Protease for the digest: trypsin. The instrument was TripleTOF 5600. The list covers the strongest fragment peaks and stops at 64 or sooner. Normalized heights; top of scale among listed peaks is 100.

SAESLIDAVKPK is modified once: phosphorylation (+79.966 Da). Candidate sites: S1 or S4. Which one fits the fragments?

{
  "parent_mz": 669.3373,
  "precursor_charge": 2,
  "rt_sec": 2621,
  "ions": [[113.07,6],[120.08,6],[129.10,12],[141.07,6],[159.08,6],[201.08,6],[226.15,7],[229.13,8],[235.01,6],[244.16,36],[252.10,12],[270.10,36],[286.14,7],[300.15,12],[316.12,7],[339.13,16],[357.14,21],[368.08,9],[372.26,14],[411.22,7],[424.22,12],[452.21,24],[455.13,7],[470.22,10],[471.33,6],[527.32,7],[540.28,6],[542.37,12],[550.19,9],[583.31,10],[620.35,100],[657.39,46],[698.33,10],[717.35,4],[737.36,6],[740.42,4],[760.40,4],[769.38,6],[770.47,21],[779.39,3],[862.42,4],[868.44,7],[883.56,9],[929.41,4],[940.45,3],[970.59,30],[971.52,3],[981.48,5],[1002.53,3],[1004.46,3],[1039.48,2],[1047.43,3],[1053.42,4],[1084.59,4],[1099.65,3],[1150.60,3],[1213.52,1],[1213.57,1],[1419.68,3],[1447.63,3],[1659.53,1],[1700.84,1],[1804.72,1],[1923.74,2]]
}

b3 at 368.08, y9 at 970.59 and y10 at 1099.65 can be explained by S1 but not by S4. The modified site is S1, giving S[Phospho]AESLIDAVKPK.

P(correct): 0.99
Annotation: 244.16 [y2]; 372.26 [y3]; 471.33 [y4]; 542.37 [y5]; 657.39 [y6]; 770.47 [y7]; 883.56 [y8]; 970.59 [y9]; 1099.65 [y10]; 368.08 [b3]; 129.10 [y1-H2O]; 141.07 [b2-H3PO4]; 270.10 [b3-H3PO4]; 357.14 [b4-H3PO4]; 470.22 [b5-H3PO4]; 550.19 [b5-H2O]; 583.31 [b6-H3PO4]; 698.33 [b7-H3PO4]; 769.38 [b8-H3PO4]; 868.44 [b9-H3PO4]; 620.35 [p-H3PO4++]